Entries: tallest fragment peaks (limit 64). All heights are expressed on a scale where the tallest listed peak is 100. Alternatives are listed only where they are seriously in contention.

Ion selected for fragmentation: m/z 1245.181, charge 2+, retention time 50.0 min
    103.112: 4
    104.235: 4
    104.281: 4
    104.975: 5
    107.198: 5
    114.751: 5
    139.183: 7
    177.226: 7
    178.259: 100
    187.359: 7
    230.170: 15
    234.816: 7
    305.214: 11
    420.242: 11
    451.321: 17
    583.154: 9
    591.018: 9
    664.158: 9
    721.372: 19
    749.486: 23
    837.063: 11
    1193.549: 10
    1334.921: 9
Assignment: [+304.2071]-DVSDIEDDK[+304.2071]DGIQK[+304.2071] [strong, 90%]
PTMs: a TMTpro tag on the N-terminus, a TMTpro tag on K9 and a TMTpro tag on K14 | Chemical formula: C88[13C]21H180N20[15N]6O38 | Explained intensity: 30% | Cleavages seen: 5 of 13 | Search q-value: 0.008 | From protein: Hexokinase-2 (Hk2, O08528) | Species: Mus musculus
Peak annotations:
ion	m/z
y4	749.486
b4	721.372
y1	451.321
intact tag	305.214
b1	420.242
b8	1193.549

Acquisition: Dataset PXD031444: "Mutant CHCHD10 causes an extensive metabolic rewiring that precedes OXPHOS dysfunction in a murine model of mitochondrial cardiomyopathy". The biological material was derived from Mus musculus. Experimental condition: material: heart. Proteins were digested with trypsin. Mass spectrometer Orbitrap Fusion Lumos, fragmentation HCD.